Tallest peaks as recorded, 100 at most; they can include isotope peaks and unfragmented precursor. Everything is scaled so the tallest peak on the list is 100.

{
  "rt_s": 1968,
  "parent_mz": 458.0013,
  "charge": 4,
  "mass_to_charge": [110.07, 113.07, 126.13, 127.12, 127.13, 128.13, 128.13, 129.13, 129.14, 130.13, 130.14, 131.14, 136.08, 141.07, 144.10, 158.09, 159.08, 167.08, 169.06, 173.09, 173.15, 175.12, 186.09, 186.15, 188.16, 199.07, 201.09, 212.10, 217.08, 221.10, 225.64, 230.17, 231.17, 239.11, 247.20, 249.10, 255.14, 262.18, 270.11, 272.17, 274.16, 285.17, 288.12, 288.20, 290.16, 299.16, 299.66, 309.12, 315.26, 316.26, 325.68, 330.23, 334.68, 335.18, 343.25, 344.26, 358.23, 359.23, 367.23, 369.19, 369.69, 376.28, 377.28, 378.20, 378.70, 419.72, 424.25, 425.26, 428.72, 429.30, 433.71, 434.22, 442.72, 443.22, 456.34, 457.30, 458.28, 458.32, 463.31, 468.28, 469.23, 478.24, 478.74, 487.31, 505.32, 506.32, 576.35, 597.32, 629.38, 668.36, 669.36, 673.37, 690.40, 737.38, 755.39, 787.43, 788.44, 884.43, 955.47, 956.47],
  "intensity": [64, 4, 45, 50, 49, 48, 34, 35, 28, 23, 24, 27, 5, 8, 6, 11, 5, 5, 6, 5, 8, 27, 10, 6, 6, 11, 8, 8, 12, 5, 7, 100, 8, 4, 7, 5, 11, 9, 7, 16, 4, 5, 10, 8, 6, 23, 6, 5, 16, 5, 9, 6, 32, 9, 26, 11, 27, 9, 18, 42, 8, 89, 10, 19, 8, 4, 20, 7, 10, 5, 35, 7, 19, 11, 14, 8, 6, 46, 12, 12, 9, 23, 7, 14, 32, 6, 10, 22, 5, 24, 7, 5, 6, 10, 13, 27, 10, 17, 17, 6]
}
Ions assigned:
- 110.07: H immonium
- 126.13: tag reporter
- 127.12: tag reporter
- 127.13: tag reporter
- 128.13: tag reporter
- 128.13: tag reporter
- 129.13: tag reporter
- 129.14: tag reporter
- 130.13: tag reporter
- 130.14: tag reporter
- 131.14: tag reporter
- 141.07: internal-AS-H2O
- 158.09: internal-AN-CO
- 159.08: internal-AS
- 173.09: internal-EA-CO
- 186.09: internal-AN
- 199.07: internal-SE-H2O
- 201.09: internal-EA
- 217.08: internal-SE
- 225.64: b2-H2O++
- 230.17: cleaved tag
- 231.17: cleaved tag isotope
- 270.11: internal-EAS-H2O
- 288.12: internal-EAS
- 290.16: b3-H2O++
- 299.16: b3++
- 299.66: b3++ isotope
- 325.68: b4-H2O++
- 334.68: b4++
- 335.18: b4++ isotope
- 367.23: b1
- 369.19: b5-H2O++
- 369.69: b5-H2O++ isotope
- 376.28: y1
- 377.28: y1 isotope
- 378.20: b5++
- 378.70: b5++ isotope
- 433.71: b6-H2O++
- 434.22: b6-H2O++ isotope
- 442.72: b6++
- 443.22: b6++ isotope
- 468.28: b2
- 469.23: b7-H2O++
- 478.24: b7++
- 478.74: b7++ isotope
- 487.31: y2-H2O
- 505.32: y2
- 506.32: y2 isotope
- 576.35: y3
- 597.32: b3
- 668.36: b4
- 669.36: b4 isotope
- 673.37: y4-NH3
- 690.40: y4
- 737.38: b5-H2O
- 755.39: b5
- 884.43: b6
- 955.47: b7
- 956.47: b7 isotope
Suggested sequence: [TMT6plex]-HTEASEALANAEK[TMT6plex]
Confidence: 99%
Could also be: none
Molecular formula: C72[13C]8H131N19[15N]2O27
Error: +1.6 ppm
Share of listed intensity explained: 74%
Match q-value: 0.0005
Order not shown by the fragments: L8-A9

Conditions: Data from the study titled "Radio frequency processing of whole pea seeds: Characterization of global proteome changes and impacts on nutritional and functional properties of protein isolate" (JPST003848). The origin of the sample is Lathyrus oleraceus subsp. oleraceus. Conditions of this sample: material: seed protein isolate. Enzyme used for proteolysis: trypsin. Setup: Q Exactive, HCD.